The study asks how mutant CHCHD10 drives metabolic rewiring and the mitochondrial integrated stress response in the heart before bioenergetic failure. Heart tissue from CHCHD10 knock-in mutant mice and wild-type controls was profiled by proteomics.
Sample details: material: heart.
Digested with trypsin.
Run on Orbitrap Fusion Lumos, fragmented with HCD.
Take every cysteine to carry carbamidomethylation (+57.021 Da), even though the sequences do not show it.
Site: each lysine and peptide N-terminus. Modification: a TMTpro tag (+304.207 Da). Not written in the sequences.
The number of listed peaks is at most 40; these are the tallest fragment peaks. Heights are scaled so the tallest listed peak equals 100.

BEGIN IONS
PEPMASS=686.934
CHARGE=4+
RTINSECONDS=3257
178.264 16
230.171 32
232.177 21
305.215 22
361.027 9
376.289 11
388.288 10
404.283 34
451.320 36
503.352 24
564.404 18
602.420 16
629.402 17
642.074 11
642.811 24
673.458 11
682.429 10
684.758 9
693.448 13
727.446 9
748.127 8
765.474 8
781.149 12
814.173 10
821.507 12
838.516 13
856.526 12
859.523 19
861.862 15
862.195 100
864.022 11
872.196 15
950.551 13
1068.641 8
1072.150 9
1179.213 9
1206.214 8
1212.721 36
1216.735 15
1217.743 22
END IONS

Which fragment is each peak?
ion	m/z
y1+	451.320
b1+	404.283
b2+	503.352
tag ion	305.215
b6+	859.523
y2+	564.404
y8+++	629.402
b3+	602.420
y5+	950.551
y3+	693.448
y13+++	781.149
y4+	821.507
b10+++	642.074
a1+	376.289
b4+	673.458
precursor-H2O++++	682.429
y7++	727.446
b11+++	684.758
y11++	1072.150
b13+++	765.474
y12+++	748.127

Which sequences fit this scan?
VVVAADKAKEQELK, probability 99%

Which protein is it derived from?
Titin (Ttn, A2ASS6), residues 478 to 491.

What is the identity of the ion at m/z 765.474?
It is b13+++ at m/z 765.474: the first 13 residues (VVVAADKAKEQEL), charge 3+.

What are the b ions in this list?
b1, b2, b3, b4, b6, b10, b11 and b13.